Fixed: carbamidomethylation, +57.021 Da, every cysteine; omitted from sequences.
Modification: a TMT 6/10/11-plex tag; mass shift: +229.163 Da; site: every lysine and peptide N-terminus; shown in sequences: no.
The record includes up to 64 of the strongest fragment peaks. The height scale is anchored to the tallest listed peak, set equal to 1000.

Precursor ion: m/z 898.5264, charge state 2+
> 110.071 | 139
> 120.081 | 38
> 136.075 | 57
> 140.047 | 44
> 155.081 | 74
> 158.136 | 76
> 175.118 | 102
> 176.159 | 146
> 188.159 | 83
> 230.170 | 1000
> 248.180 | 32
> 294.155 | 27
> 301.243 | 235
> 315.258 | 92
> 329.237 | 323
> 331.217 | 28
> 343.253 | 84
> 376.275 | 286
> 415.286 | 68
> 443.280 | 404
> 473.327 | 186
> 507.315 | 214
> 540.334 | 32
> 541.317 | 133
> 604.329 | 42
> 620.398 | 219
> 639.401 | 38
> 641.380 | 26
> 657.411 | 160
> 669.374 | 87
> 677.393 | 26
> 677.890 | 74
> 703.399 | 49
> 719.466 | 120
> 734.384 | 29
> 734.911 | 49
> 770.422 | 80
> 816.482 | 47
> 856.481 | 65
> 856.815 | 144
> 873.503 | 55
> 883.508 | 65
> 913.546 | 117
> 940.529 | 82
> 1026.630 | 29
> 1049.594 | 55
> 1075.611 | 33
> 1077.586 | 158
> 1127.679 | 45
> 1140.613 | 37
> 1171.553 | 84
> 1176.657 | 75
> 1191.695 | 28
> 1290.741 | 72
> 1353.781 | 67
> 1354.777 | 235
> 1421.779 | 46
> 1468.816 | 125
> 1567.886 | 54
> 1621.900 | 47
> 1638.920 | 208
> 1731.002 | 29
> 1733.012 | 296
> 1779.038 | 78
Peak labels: H immonium (110.071), tag ion (230.170), int(GHV) (294.155), a1 (301.243), b1 (329.237), y1 (376.275), a2 (415.286), b2 (443.280), y2 (507.315), b3 (540.334), y3 (620.398), a4 (641.380), b4 (669.374), y10^2 (677.393), y4 (719.466), b5 (770.422), b6 (883.508), y6 (913.546), b7 (940.529), y7 (1026.630), a8 (1049.594), b8 (1077.586), y8 (1127.679), b9 (1176.657), y10 (1353.781)
First choice: VNPETLGHVIMK
ID confidence: 0.99
Other candidates: -
Modifications: only the fixed ones
Formula: C75[13C]8H140N18[15N]2O21S
Error: -2.7 ppm
Share of listed intensity explained: 55%
Bond coverage: 11 of 11
Precursor neutral mass: 1795.038 Da

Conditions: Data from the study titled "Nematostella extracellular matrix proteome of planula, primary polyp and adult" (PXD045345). Source organism: Nematostella vectensis. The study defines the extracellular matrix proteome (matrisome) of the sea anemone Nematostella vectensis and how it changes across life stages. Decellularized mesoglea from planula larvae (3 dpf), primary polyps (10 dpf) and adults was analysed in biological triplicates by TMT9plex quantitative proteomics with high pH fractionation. Conditions of this sample: material: decellularized mesoglea (extracellular matrix). Proteolytic enzyme: trypsin. Spectra from Q Exactive.